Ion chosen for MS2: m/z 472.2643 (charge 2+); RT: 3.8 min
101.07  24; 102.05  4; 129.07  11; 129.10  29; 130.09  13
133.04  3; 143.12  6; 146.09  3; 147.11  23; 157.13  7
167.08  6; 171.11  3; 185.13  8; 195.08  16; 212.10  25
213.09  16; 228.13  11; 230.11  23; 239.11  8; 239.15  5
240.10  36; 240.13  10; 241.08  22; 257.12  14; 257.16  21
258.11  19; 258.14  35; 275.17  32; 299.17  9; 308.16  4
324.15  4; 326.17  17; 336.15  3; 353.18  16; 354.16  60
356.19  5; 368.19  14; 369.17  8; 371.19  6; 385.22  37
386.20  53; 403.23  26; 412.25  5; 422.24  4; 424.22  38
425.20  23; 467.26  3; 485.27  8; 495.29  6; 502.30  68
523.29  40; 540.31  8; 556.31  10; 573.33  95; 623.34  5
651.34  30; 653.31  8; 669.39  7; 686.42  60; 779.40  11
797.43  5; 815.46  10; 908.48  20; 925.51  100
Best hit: QELAVQQK (confidence 99%)
Mods: none
Molecular formula: C40H70N12O14
Share of listed intensity explained: 75%
Backbone bonds with an ion: 7 of 7
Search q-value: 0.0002
Neutral mass: 942.514 Da
Order taken from the database: none
Fragment annotation:
101.07  24 <a1>; 102.05  4 <immonium E>; 129.07  11 <none>; 129.10  29 <y1-H2O>; 130.09  13 <y1-NH3>
133.04  3 <none>; 143.12  6 <internal AV-CO>; 146.09  3 <none>; 147.11  23 <y1>; 157.13  7 <internal LA-CO>
167.08  6 <none>; 171.11  3 <internal AV>; 185.13  8 <internal LA>; 195.08  16 <none>; 212.10  25 <none>
213.09  16 <none>; 228.13  11 <internal VQ>; 230.11  23 <a2>; 239.11  8 <none>; 239.15  5 <none>
240.10  36 <b2-H2O>; 240.13  10 <none>; 241.08  22 <b2-NH3>; 257.12  14 <internal QQ>; 257.16  21 <y2-H2O>
258.11  19 <b2>; 258.14  35 <y2-NH3>; 275.17  32 <y2>; 299.17  9 <internal AVQ>; 308.16  4 <none>
324.15  4 <none>; 326.17  17 <none>; 336.15  3 <none>; 353.18  16 <b3-H2O>; 354.16  60 <b3-NH3>
356.19  5 <internal VQQ>; 368.19  14 <none>; 369.17  8 <none>; 371.19  6 <b3>; 385.22  37 <y3-H2O>
386.20  53 <y3-NH3>; 403.23  26 <y3>; 412.25  5 <internal LAVQ>; 422.24  4 <none>; 424.22  38 <b4-H2O>
425.20  23 <b4-NH3>; 467.26  3 <none>; 485.27  8 <y4-NH3>; 495.29  6 <none>; 502.30  68 <y4>
523.29  40 <b5-H2O>; 540.31  8 <none>; 556.31  10 <y5-NH3>; 573.33  95 <y5>; 623.34  5 <none>
651.34  30 <b6-H2O>; 653.31  8 <none>; 669.39  7 <y6-NH3>; 686.42  60 <y6>; 779.40  11 <b7-H2O>
797.43  5 <none>; 815.46  10 <y7>; 908.48  20 <none>; 925.51  100 <none>

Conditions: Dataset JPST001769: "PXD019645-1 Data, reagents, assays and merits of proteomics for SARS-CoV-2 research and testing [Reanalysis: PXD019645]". Digestion of the proteins employed trypsin. Spectrometer: Orbitrap Fusion Lumos.